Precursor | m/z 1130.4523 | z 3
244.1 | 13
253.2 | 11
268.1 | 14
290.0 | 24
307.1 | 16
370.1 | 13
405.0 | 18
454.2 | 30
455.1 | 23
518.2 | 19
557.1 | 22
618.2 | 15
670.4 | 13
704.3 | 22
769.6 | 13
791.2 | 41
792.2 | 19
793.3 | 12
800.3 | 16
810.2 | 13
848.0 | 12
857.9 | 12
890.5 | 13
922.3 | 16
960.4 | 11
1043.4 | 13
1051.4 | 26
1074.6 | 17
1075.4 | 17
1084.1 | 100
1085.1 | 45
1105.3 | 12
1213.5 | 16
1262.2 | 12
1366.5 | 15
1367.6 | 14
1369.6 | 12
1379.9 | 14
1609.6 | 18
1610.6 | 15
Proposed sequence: C[Carbamidomethyl]EDIDEC[Carbamidomethyl]STIPGIC[Carbamidomethyl]EGGEC[Carbamidomethyl]TNTVSSYFC[Carbamidomethyl]K at M+1 - possible; C[Carbamidomethyl]EDIDEC[Carbamidomethyl]STIPGIC[Carbamidomethyl]EGGEC[Carbamidomethyl]TN[Deamidated]TVSSYFC[Carbamidomethyl]K - unlikely
The 1 Da shift has two readings: isotope or deamidation.
Interpreted peaks for the leading candidate:
290.0: b2
307.1: y2
405.0: b3
454.2: y3
518.2: b4
704.3: y5
791.2: y6
792.2: y6 iso1
890.5: y7 or b15++
922.3: b7
1074.6: y19-H2O++
1366.5: y11
1367.6: y11 iso1
1369.6: y24-H2O++
1609.6: y14
1610.6: y14 iso1

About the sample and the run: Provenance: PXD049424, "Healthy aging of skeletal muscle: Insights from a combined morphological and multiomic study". The sample originates from Homo sapiens. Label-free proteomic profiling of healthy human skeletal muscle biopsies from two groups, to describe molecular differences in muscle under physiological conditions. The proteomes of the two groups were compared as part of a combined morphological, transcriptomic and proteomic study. Sample details: material: skeletal muscle biopsy; clinical group: healthy (no neuromuscular disorder); extract: whole tissue protein lysate, tryptic digest. The protease here was trypsin. Instrument: Orbitrap Fusion Lumos (fragmentation by HCD). The fragment scans are low resolution (about ±0.5 m/z).